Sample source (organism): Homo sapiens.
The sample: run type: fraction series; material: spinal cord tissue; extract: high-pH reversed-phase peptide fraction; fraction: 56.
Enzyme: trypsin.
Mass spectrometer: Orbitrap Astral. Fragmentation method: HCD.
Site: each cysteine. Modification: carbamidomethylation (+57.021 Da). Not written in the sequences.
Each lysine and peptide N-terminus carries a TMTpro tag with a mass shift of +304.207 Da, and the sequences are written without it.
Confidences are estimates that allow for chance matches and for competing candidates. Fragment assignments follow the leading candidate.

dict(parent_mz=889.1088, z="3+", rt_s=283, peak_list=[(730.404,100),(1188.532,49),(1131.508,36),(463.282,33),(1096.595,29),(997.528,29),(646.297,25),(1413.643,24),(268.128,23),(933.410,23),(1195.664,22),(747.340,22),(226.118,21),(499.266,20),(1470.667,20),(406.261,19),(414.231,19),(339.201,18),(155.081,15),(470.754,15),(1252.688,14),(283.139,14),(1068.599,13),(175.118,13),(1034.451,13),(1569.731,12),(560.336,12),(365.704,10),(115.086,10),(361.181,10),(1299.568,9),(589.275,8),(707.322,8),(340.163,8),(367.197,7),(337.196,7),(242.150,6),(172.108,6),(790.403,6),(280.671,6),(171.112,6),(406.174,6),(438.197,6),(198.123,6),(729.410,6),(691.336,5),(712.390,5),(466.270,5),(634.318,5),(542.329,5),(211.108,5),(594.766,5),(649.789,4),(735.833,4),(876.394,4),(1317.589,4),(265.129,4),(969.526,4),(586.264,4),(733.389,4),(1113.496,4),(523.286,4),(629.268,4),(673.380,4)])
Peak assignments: 175.118 (y1), 361.181 (y3), 589.275 (y5), 646.297 (y6), 747.340 (y7), 876.394 (y8), 933.410 (y9), 1034.451 (y10), 1131.508 (y11), 1188.532 (y12), 594.766 (y12^2), 1413.643 (y14), 707.322 (y14^2), 1470.667 (y15), 735.833 (y15^2), 1569.731 (y16), 406.261 (b1), 463.282 (b2), 560.336 (b3), 673.380 (b4), 730.404 (b5), 997.528 (b8), 1096.595 (b9), 1195.664 (b10), 1252.688 (b11), 629.268 (y6-NH3), 1113.496 (y11-H2O), 586.264 (y12-NH3^2), 1299.568 (y13-NH3), 649.789 (y13-H2O^2), 542.329 (b3-H2O), 712.390 (b5-H2O), 969.526 (a8), 1068.599 (a9), 155.081 (int. GP), 198.123 (int. PQ-CO), 211.108 (int. PP[Oxidation]), 226.118 (int. PQ), 268.128 (int. GPP[Oxidation]), 283.139 (int. GPQ), 340.163 (int. GPQG), 367.197 (int. PP[Oxidation]GV), 438.197 (int. P[Oxidation]GPP[Oxidation]G), 523.286 (int. PP[Oxidation]GVVG)
Putative IDs:
* TGPP[Oxidation]GPP[Oxidation]GVVGPQGPTGETGPMGER	more likely than not
Precursor neutral mass: 2664.305 Da